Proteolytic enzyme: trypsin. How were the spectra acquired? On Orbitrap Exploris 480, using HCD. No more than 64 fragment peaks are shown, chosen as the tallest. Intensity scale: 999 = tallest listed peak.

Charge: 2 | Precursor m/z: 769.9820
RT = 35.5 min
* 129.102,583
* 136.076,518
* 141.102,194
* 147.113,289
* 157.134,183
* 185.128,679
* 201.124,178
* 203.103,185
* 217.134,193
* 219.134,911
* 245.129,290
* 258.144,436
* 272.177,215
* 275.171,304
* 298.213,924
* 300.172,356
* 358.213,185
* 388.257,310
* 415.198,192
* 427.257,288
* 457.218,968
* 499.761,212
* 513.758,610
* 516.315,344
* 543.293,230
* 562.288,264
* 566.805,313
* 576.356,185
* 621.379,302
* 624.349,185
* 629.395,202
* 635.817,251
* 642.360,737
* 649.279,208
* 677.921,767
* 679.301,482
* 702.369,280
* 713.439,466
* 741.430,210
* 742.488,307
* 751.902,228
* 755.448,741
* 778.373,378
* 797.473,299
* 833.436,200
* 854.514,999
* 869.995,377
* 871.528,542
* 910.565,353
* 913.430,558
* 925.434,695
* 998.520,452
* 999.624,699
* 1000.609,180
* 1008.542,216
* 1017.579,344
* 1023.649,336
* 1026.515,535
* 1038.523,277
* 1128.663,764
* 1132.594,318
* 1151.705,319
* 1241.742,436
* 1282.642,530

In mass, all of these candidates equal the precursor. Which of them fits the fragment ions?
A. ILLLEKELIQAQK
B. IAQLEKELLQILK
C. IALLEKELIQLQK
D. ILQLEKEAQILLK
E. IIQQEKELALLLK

C fits best. Counting the matched b and y ions gives 3 for A, 4 for B, 20 for C, 3 for D and 2 for E.

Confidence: very strong
What each peak is: 298.213 (b3) | 677.921 (y11++) | 1128.663 (y9) | 999.624 (y8) | 185.128 (b2) | 129.102 (y1-H2O) | 871.528 (y7) | 713.439 (y12++) | 1241.742 (y10) | 258.144 (y2-NH3) | 910.565 (b8) | 516.315 (y4) | 1023.649 (b9) | 1151.705 (b10) | 388.257 (y3) | 742.488 (y6) | 275.171 (y2) | 621.379 (y10++) | 797.473 (b7) | 147.113 (y1) | 427.257 (y7-H2O++) | 629.395 (y5) | 576.356 (b10++) | 157.134 (a2)
Probable co-eluting peptide: LWDKVIVYDSTTV/2 at m/z 769.91, with 219.134 (y2) | 300.172 (b2) | 415.198 (b3) | 543.293 (b4) | 642.360 (b5) | 755.448 (b6) | 854.514 (b7) | 1017.579 (b8)